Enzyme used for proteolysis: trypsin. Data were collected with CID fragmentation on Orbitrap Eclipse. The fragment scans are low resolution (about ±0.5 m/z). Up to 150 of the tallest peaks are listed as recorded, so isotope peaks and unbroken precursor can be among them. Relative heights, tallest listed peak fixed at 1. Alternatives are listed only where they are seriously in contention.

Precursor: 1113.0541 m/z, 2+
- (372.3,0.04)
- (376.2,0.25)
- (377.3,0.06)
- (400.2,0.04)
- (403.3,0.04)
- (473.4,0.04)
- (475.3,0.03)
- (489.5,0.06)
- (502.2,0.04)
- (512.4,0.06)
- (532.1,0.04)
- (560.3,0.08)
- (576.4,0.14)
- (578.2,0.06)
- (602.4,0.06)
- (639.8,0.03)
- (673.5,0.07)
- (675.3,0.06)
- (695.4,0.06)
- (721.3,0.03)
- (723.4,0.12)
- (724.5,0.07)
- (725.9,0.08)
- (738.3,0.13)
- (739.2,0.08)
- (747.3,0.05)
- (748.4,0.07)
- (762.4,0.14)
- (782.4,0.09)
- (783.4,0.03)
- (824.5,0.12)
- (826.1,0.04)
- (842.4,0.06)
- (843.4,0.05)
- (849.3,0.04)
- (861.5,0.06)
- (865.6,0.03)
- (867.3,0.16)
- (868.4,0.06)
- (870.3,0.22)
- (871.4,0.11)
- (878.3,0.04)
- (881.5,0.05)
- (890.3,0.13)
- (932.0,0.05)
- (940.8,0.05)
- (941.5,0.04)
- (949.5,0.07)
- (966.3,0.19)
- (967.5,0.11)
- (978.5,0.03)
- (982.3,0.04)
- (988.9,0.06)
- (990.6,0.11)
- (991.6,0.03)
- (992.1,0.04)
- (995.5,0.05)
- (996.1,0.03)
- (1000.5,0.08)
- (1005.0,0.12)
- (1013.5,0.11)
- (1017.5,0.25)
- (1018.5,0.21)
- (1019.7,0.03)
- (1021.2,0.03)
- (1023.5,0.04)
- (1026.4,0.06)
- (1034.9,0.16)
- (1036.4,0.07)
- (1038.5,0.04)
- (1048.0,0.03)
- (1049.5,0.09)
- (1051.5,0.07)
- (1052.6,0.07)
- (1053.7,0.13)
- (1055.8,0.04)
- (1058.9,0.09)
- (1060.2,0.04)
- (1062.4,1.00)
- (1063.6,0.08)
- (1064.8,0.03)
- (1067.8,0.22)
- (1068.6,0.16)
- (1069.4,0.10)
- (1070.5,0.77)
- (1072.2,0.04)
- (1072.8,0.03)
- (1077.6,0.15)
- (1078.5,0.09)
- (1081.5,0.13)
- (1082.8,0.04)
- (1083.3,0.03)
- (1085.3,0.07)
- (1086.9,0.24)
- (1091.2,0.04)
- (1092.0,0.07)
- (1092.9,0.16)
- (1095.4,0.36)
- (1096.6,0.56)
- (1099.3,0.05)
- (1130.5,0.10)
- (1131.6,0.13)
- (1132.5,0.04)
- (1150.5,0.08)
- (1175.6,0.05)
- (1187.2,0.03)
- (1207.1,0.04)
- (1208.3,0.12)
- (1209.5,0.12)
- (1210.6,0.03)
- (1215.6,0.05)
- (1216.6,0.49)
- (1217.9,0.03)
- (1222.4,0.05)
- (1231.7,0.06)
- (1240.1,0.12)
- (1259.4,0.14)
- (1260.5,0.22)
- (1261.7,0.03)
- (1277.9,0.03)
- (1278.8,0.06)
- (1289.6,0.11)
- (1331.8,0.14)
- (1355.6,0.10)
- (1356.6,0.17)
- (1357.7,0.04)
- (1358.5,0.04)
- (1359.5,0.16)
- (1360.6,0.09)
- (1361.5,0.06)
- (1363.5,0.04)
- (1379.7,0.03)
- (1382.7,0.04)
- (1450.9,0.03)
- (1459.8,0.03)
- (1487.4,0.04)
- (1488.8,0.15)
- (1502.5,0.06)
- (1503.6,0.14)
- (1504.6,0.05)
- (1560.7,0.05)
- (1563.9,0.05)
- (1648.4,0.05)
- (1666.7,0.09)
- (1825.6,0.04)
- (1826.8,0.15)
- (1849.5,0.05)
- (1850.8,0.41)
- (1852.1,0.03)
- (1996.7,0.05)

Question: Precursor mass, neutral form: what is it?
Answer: Applying (m/z − 1.00728) × 2 yields 2224.094 Da.

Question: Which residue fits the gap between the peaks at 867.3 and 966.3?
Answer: The residue mass of valine (V) is 99.1, which matches the gap of 99.0.

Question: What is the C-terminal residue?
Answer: Lysine, i.e. K.

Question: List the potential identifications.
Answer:
* (+229.16)-GIC(+57.02)YFFIEVEC(+57.02)SDK(+229.16) (confident, 99%)

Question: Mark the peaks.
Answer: y1 at 376.2, y1 isotope at 377.3, b2 at 400.2, b3 at 560.3, y3 at 578.2, y4-NH3 at 721.3, b4 at 723.4, b4 isotope at 724.5, y4 at 738.3, a5 at 842.4, y5 at 867.3, y5 isotope at 868.4, b5 at 870.3, b5 isotope at 871.4, y6 at 966.3, y6 isotope at 967.5, b6 at 1017.5, y7 at 1095.4, b7 at 1130.5, y9 at 1355.6

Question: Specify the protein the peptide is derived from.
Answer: Cytosolic non-specific dipeptidase (Cndp2, Q9D1A2), residues 212 to 225.

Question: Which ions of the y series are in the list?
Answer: y1, y3, y4, y5, y6, y7 and y9.

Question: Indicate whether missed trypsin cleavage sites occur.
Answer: The peptide contains none.

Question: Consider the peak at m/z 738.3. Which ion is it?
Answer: The peak at m/z 738.3 is y4: the last 4 residues (CSDK), charge 1+.